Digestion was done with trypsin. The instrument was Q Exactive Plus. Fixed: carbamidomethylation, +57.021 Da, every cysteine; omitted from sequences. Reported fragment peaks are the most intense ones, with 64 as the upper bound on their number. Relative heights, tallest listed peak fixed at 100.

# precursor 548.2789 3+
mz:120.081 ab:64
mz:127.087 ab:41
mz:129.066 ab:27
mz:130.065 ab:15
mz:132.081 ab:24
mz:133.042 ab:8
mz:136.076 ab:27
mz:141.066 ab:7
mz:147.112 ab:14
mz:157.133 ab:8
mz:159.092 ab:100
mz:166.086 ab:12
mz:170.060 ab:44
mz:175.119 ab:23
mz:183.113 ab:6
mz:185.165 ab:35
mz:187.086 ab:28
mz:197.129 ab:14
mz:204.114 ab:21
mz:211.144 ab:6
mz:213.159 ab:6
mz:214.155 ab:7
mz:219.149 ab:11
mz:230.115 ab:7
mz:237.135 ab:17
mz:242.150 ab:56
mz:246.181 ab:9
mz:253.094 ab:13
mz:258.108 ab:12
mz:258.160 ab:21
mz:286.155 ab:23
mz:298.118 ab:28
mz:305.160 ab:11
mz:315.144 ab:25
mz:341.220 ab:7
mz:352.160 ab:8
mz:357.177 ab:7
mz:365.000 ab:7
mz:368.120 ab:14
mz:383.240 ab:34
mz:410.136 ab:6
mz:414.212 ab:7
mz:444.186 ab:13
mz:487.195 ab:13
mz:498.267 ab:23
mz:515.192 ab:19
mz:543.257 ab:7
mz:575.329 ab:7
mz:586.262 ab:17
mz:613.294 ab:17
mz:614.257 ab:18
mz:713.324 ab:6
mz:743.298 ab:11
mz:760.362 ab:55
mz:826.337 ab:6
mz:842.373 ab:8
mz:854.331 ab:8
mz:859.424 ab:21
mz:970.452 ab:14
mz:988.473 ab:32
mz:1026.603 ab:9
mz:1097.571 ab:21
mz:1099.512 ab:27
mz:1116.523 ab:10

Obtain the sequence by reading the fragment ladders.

The precursor appears at m/z 548.2789 with charge 3+; its neutral mass is 1641.815 Da.

From the C-terminus, the y series, with water plus one proton (19.018) as its origin:
y1 147.112: +128.094 = K
y2 246.181: +99.069 = V
y3 383.240: +137.059 = H
y4 498.267: +115.027 = D
y5 613.294: +115.027 = D
y6 760.362: +147.068 = F
y7 859.424: +99.062 = V
y8 988.473: +129.049 = E
y9 1116.523: +128.050 = Q
Remaining mass between the last y ion and MH+: 526.30 = an unassigned stretch

From a start of one proton (1.007), the b ions read from the N-terminal end:
b ion 129.066: +128.059 = maybe Q, or A + G; order not shown
b ion 242.150: +113.084 = L/I
b ion 341.220: +99.070 = V

Between the cleavages of b 341.220 and y 1116.523, by the precursor mass: 186.09 = W

That gives <128.059>LVWQEVFDDHVK; these steps do not settle the rest. Any L could be I.

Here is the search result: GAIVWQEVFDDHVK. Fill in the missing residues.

128.059 Da is GA, whose residues add up to 128.059.
Total: 1641.815 Da calculated, 1641.815 Da from the precursor.

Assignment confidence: high
Fragment ions: 120.081 immonium F; 129.066 b2; 147.112 y1; 159.092 immonium W; 185.165 int(IV-28); 213.159 int(IV); 214.155 a3; 230.115 int(QE-28); 237.135 int(HV); 242.150 b3; 246.181 y2; 253.094 int(DH); 258.108 int(QE); 258.160 int(VW-28); 286.155 int(VW); 315.144 int(WQ); 341.220 b4; 352.160 int(DHV); 357.177 int(QEV); 368.120 int(DDH); 383.240 y3; 414.212 int(VWQ); 444.186 int(WQE); 498.267 y4; 515.192 int(FDDH); 543.257 int(VWQE); 613.294 y5; 760.362 y6; 859.424 y7; 988.473 y8; 1099.512 y9-17; 1116.523 y9